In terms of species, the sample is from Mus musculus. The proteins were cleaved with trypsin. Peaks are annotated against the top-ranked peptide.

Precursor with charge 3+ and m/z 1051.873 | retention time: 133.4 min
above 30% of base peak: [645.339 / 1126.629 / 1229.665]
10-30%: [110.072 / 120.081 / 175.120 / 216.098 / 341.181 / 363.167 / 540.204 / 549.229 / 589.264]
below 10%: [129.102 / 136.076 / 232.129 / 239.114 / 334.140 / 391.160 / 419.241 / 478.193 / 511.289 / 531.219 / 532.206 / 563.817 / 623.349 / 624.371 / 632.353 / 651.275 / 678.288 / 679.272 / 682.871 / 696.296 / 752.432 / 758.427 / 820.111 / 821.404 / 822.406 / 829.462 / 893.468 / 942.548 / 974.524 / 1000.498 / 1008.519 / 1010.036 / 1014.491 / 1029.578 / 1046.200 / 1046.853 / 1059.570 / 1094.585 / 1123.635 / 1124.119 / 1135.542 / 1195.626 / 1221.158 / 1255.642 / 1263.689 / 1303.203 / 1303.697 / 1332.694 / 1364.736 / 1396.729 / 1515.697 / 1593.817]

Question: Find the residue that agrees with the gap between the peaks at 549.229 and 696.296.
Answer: Spacing 147.067 -> phenylalanine (F), residue mass 147.068.

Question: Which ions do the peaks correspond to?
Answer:
175.120,y1
419.241,y3
645.339,y5
758.427,y6
829.462,y7
942.548,y8
1029.578,y9
1126.629,y10
563.817,y10 2+
1263.689,y11
632.353,y11 2+
1364.736,y12
682.871,y12 2+
1593.817,y14
974.524,y17 2+
1010.036,y18 2+
1059.570,y19 2+
1123.635,y20 2+
1229.665,y22 2+
1303.203,y23 2+
216.098,b2
363.167,b3
478.193,b4
549.229,b5
696.296,b6
1135.542,b10
1014.491,b18 2+
623.349,y11-H2O 2+
1221.158,y22-NH3 2+
531.219,b5-H2O
532.206,b5-NH3
678.288,b6-H2O
679.272,b6-NH3
1046.200,precursor-NH3 3+
239.114,internal TH
334.140,internal FDA
341.181,internal PDK
511.289,internal PDKVA
624.371,internal PDKVAI
110.072,Imm-H
120.081,Imm-F
1303.697,y23 2+ M+1

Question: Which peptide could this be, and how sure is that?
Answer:
1. TNFDAFPDKVAIQLNDTHPSLAIPELMR [confident]

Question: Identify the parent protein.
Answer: Glycogen phosphorylase, muscle form (Pygm, Q9WUB3), residues 325 to 352; number of other genes with the same peptide: 1.

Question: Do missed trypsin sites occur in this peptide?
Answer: 1 missed, following K9.

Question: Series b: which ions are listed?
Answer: b2, b3, b4, b5, b6, b10 and b18.